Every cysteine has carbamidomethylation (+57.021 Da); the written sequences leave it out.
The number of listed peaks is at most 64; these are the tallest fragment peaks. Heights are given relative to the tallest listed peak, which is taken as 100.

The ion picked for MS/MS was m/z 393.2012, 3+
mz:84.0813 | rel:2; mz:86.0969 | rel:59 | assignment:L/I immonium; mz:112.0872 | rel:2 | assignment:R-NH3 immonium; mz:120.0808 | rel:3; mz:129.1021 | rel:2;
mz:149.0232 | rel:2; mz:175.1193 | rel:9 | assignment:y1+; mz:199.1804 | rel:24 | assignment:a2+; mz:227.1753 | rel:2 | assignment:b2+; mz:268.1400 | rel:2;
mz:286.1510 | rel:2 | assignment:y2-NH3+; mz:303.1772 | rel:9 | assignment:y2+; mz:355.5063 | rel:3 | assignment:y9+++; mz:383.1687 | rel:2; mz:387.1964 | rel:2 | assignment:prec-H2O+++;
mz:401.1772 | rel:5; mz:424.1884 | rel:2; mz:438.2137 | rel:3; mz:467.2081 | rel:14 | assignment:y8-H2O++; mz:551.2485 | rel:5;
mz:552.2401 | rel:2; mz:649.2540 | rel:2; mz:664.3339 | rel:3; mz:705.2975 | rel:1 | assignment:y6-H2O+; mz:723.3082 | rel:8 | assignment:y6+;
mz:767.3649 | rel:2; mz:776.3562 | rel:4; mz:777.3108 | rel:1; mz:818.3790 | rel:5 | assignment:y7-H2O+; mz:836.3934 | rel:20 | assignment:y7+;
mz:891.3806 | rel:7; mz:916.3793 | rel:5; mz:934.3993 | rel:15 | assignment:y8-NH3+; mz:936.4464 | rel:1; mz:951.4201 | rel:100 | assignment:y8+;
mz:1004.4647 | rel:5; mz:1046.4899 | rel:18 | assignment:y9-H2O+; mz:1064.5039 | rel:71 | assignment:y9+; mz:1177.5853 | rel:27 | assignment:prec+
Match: LIDLPGLDQR and a calcium ion in place of two protons (+37.947 Da), position not fixed by the fragments, 0.90
Neutral mass: 1176.582 Da

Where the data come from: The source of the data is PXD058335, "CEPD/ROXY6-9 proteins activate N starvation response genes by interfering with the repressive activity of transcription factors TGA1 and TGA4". The origin of the sample is Arabidopsis thaliana. Conditions of this sample: strain: Col-0; material: root; treatment: biotin 150 µM, 1 h; extract: streptavidin pull-down of biotinylated proteins. Proteolytic enzyme: trypsin. Acquired on Q Exactive HF. Peaks come from MaxQuant's processed lists, in which most multiply charged fragments are given as 1+.